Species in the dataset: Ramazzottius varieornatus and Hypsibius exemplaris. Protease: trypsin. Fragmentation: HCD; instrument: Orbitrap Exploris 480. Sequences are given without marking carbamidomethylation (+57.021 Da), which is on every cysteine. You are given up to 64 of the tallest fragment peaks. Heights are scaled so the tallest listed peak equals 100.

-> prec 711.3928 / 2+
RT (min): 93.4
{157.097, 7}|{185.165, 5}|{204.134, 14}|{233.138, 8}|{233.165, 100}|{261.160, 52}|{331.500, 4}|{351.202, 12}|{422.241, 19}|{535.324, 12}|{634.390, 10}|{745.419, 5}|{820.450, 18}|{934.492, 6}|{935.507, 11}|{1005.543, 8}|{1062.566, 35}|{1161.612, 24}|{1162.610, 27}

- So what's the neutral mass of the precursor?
  (m/z − 1.00728) × 2 = 1420.771 Da.

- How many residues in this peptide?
  Residue count: 14.

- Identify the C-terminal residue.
  Residue: lysine (K).

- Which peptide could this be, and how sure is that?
  FIVGANGEVLAFGK [99%]

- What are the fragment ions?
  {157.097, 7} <internal VG>|{185.165, 5} <?>|{204.134, 14} <y(2)>|{233.138, 8} <?>|{233.165, 100} <a(2)>|{261.160, 52} <b(2)>|{331.500, 4} <?>|{351.202, 12} <y(3)>|{422.241, 19} <y(4)>|{535.324, 12} <y(5)>|{634.390, 10} <y(6)>|{745.419, 5} <y(7)-H2O>|{820.450, 18} <y(8)>|{934.492, 6} <y(9)>|{935.507, 11} <?>|{1005.543, 8} <y(10)>|{1062.566, 35} <y(11)>|{1161.612, 24} <y(12)>|{1162.610, 27} <y(12) isotope>